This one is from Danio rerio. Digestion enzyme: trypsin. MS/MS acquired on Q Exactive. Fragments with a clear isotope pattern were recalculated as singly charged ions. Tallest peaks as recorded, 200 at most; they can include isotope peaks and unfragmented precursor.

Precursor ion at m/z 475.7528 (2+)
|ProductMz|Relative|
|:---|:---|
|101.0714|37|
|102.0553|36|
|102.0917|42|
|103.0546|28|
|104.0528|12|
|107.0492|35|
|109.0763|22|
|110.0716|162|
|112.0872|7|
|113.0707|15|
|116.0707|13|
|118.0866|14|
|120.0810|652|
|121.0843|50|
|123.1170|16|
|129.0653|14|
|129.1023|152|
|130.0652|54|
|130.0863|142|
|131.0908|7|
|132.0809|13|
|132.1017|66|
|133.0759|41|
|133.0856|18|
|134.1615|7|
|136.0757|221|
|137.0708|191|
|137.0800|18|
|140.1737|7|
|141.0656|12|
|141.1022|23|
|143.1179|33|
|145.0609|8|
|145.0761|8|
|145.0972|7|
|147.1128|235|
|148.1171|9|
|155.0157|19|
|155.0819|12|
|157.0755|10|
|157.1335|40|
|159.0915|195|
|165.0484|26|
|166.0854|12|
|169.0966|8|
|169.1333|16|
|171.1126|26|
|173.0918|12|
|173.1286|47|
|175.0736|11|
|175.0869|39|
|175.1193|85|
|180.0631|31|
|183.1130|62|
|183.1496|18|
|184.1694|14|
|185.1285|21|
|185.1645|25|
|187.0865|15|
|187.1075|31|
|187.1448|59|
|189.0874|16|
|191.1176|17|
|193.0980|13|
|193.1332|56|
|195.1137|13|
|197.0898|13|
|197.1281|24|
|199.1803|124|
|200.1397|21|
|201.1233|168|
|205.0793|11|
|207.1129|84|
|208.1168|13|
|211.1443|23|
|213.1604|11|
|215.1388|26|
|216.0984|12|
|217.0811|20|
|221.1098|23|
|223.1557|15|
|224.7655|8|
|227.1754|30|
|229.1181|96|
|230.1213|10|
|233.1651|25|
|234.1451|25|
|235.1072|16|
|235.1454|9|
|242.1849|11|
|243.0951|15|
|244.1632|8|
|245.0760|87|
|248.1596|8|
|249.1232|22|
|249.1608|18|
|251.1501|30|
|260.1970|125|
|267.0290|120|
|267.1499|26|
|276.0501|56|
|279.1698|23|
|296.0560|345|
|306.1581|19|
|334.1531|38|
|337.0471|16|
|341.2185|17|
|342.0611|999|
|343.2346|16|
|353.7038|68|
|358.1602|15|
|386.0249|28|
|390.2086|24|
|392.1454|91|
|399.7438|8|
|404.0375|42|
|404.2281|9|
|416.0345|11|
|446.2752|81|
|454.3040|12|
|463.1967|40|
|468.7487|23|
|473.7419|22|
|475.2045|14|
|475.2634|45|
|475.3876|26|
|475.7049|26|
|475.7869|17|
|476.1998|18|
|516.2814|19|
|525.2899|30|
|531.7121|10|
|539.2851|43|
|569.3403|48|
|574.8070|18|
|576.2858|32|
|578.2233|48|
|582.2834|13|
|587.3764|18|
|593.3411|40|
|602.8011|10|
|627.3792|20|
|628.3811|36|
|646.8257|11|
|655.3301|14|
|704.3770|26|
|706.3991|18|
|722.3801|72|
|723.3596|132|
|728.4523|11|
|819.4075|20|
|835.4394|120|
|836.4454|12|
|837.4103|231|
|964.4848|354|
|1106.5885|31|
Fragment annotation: y(1)+ (147.1128), y(2)+ (260.1970), y(3)+ (446.2752), y(4)+ (593.3411), y(5)+ (722.3801), y(6)+ (837.4103), b(2)+ (229.1181), b(3)+ (358.1602), y(1)-H2O+ (129.1023), y(1)-NH3+ (130.0863), y(2)-H2O+ (242.1849), y(5)-H2O+ (704.3770), y(6)-H2O+ (819.4075), a(2)+ (201.1233), internal-DEF (392.1454), internal-EFW (463.1967), internal-DEFW (578.2233), imm(E) (102.0553), imm(F) (120.0810), imm(W) (159.0915), imm(F) 13C (121.0843), y(1)-NH3+ 13C (131.0908), y(1)+ 13C (148.1171), b(2)+ 13C (230.1213)
Best hit: IDEFWLK
Probability: 0.99
Modifications: none; Mass error: +0.1 ppm; Cleavages seen: 6 of 6; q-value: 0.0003; Protein match: Voltage-dependent calcium channel subunit alpha-2/delta-1a isoform X1 (cacna2d1a, A0A8M3ARM5); Protein positions: 789-795